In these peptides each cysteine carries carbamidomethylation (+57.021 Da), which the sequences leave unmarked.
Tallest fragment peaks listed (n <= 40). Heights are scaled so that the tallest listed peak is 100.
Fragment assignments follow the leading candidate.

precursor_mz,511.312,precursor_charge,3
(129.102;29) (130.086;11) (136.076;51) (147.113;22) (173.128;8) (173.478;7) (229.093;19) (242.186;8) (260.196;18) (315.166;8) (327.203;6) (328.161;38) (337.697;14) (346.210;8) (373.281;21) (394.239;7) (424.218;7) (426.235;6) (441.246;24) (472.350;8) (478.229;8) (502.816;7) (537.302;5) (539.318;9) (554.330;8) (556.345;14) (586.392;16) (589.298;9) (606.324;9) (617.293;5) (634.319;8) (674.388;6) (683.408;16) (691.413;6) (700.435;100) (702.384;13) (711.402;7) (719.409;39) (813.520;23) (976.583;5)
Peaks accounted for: y1 +K (147.113), y2 +I (260.196), y3 +L (373.281), y4 +V (472.350), y5 +N (586.392), y6 +N (700.435), y7 +L (813.520), y8 +Y (976.583), b2 +IK (242.186), b5 +SLN (556.345), b6 +Y (719.409), y1-18 (129.102), y1-17 (130.086), y6-17 (683.408), y9-17^2 (537.302), b5-17 (539.318), b6-17 (702.384), a6 (691.413), NN internal (229.093), SLN internal (315.166), NVL internal (327.203), NNV internal (328.161), LNNV internal (441.246), SLNY internal (478.229), imm. Y (136.076)
Peptide matches:
* IKSLNYLNNVLIK [very strong]
Elemental formula: C71H122N18O19
Share of listed intensity explained: 82%
Protein's organism: Alicyclobacillus acidoterrestris
Neutral mass: 1530.914 Da

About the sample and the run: Taxonomy: Alicyclobacillus acidoterrestris. The sample: material: cells; medium: AAM medium. Proteins were subjected to digestion with trypsin. MS2 spectra: HCD, acquired on Q Exactive HF.